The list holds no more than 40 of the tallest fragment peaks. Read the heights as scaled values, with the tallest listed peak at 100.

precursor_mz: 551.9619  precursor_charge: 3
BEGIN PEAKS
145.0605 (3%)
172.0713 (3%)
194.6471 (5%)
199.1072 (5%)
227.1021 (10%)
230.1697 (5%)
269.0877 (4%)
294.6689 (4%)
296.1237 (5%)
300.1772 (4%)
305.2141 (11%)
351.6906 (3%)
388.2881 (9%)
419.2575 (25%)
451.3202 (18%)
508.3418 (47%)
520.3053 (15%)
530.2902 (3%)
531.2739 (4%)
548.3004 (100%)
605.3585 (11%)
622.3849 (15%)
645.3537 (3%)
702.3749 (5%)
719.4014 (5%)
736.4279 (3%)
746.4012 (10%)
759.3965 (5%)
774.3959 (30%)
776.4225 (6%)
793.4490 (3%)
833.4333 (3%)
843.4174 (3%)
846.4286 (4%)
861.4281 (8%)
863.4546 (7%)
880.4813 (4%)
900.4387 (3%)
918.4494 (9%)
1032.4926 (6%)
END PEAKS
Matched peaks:
internal-SG: 145.0605
internal-GN: 172.0713
internal-EP-28: 199.1072
internal-EP: 227.1021
cleaved tag: 305.2141
b1: 419.2575
y1: 451.3202
y2: 508.3418
a2: 520.3053
b2-18: 530.2902
b2-17: 531.2739
b2: 548.3004
y3-17: 605.3585
y3: 622.3849
b3: 645.3537
y4-17: 719.4014
y4: 736.4279
a4: 746.4012
b4: 774.3959
y5-17: 776.4225
y5: 793.4490
a5: 833.4333
b5-18: 843.4174
b5: 861.4281
y6-17: 863.4546
y6: 880.4813
b6-18: 900.4387
b6: 918.4494
b7: 1032.4926
Proposed sequence: (+304.21)-NEPESGNNGK(+304.21) (0.99)
Chemical formula: C56[13C]14H114N16[15N]4O25
Bond coverage: 9 of 9
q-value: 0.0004
Species: Saccharomyces cerevisiae
Precursor neutral mass: 1652.864 Da
Residues whose order the peaks leave open: none

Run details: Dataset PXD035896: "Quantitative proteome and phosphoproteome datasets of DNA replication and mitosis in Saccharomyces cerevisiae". Sample from Saccharomyces cerevisiae. Sample conditions: strain: W303; material: cells; genotype: wild type; medium: YEPD (yeast extract, peptone, glucose); method: TMT isobaric labelling. Proteolytic enzyme: trypsin. Fragmented by HCD.